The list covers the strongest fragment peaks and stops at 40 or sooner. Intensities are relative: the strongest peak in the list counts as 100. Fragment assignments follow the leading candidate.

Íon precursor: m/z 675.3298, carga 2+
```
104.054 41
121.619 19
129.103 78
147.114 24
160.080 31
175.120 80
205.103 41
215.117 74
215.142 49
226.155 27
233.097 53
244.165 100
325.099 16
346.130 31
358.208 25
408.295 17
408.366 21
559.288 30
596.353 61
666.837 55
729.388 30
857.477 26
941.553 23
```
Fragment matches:
147.11: y1 +K
244.17: y2 +P
358.21: y3 +N
729.39: y6 +QKD
857.48: y7 +K
559.29: y9(2+) +ME
233.10: b2 +MT
129.10: y1-18
226.16: y2-18
346.13: b3-18
205.10: a2
104.05: Imm-M
Best match: MTMEKQKDNPK (firm)
PTMs: none
Molecular formula: C55H96N16O19S2
Mass error: -2.1 ppm
Matched intensity: 53%
From protein: Calcium homeostasis endoplasmic reticulum protein (Cherp, Q8CGZ0)
Protein positions: 33-43
Order not fixed by the main ion series: M1-T2, M3-E4, Q6-D8

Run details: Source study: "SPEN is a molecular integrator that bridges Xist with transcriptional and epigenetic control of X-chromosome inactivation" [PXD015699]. The sample was sourced from Mus musculus. Experimental condition: material: nuclear extract; extract: GFP-trap immunoprecipitate. The enzyme used for digestion was trypsin. Recorded with HCD fragmentation (instrument: Q Exactive HF-X).